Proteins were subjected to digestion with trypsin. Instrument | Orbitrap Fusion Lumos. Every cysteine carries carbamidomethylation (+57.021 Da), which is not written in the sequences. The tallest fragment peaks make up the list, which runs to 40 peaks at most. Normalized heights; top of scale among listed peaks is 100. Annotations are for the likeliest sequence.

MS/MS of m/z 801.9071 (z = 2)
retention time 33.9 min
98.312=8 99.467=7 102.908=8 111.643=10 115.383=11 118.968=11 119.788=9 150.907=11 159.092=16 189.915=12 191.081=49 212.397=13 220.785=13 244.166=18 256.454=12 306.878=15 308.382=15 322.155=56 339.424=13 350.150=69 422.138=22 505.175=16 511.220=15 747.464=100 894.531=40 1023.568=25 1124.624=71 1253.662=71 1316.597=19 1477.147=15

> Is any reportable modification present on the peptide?
No, none to report.

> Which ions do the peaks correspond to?
ion	m/z
y2	244.166
y6	747.464
y7	894.531
y8	1023.568
y9	1124.624
y10	1253.662
b2	350.150
a2	322.155
W immonium	159.092

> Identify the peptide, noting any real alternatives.
1. YWETEFPHLRPK | 99%